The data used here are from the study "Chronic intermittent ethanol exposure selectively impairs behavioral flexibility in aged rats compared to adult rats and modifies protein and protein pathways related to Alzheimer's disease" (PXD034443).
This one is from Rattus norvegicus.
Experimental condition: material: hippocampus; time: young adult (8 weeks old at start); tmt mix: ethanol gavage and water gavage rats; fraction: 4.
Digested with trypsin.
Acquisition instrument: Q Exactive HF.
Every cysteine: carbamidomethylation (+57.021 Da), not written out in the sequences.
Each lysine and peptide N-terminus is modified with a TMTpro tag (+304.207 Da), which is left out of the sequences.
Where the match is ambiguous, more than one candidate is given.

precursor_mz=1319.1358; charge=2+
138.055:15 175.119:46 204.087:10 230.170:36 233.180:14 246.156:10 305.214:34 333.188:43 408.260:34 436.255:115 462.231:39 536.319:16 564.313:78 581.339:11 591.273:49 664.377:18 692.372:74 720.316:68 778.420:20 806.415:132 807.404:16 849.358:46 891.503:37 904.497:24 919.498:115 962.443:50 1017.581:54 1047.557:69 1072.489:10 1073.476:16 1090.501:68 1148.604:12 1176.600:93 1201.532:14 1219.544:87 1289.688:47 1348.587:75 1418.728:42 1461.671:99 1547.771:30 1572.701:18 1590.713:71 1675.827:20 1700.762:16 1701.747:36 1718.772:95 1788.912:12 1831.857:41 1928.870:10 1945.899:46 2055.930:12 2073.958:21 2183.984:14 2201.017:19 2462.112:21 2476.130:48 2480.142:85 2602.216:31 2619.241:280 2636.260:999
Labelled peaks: {"y1": 175.119, "y2": 246.156, "y3": 333.188, "y4": 462.231, "y5": 591.273, "y6": 720.316, "y7": 849.358, "y8": 962.443, "y9": 1090.501, "y10": 1219.544, "y11": 1348.587, "y12": 1461.671, "y13": 1590.713, "y14": 1718.772, "y15": 1831.857, "y16": 1945.899, "y17": 2073.958, "b1": 436.255, "b2": 564.313, "b3": 692.372, "b4": 806.415, "b5": 919.498, "b6": 1047.557, "b7": 1176.600, "b8": 1289.688, "b9": 1418.728, "b10": 1547.771, "b11": 1675.827, "b12": 1788.912, "y9-H2O": 1072.489, "y9-NH3": 1073.476, "y10-H2O": 1201.532, "y13-H2O": 1572.701, "y14-H2O": 1700.762, "y14-NH3": 1701.747, "y16-NH3": 1928.870, "y17-H2O": 2055.930, "a1": 408.260, "a2": 536.319, "a3": 664.377, "a4": 778.420, "a5": 891.503, "a7": 1148.604, "intact tag": 305.214}
Putative peptide: MQQNIQELEEQLEEEESAR (confidence 0.99)
Mods: only the fixed ones
Elemental formula: C102[13C]7H178N28[15N]2O43S
Calculated mass: 2636.2560 Da
Precursor error: +0.4 ppm
Backbone bonds with an ion: 18 of 18
Protein: Myosin-9 (Myh9, Q62812)
Stretches of unproven order: none